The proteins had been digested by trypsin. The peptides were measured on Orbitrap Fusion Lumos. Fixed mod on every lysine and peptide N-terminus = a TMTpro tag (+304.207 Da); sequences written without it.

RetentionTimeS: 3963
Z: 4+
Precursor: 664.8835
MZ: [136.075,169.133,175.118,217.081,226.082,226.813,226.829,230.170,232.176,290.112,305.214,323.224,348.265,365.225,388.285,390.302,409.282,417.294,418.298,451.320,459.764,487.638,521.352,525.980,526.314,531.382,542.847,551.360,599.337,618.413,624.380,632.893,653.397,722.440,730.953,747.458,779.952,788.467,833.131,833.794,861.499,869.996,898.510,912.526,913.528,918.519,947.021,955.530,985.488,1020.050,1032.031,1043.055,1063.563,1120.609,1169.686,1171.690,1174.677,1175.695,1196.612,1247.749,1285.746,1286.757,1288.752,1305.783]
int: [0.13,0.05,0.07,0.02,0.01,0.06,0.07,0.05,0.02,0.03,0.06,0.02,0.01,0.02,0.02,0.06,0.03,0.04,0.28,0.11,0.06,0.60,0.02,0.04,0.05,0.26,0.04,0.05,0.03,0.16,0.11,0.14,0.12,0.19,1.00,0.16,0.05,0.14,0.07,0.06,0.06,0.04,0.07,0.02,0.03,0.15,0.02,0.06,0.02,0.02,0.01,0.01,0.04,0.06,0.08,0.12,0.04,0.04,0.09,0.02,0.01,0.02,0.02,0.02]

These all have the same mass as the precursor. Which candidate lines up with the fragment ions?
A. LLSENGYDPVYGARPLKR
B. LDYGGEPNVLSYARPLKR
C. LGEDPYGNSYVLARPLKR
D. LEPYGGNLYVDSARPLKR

LLSENGYDPVYGARPLKR, listed as A. Compare the matched b and y ions: 21 for A, 3 for B, 3 for C and 3 for D.

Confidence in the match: secure, 99%
Marked peaks:
136.075 → immonium Y
175.118 → y1+
217.081 → internal SE
305.214 → tag ion
390.302 → a1+
409.282 → y4++
418.298 → b1+
487.638 → y10+++
525.980 → y11+++
526.314 → y11+++ isotope
531.382 → b2+
542.847 → y7-NH3++
551.360 → y7++
599.337 → y13+++
618.413 → b3+
624.380 → y8-NH3++
632.893 → y8++
722.440 → y10-NH3++
730.953 → y10++
747.458 → b4+
779.952 → y11-NH3++
788.467 → y11++
861.499 → b5+
869.996 → y12++
898.510 → y13++
918.519 → b6+
947.021 → y14-NH3++
955.530 → y14++
1020.050 → y15++
1063.563 → y16++
1196.612 → b8+
1247.749 → y8-NH3+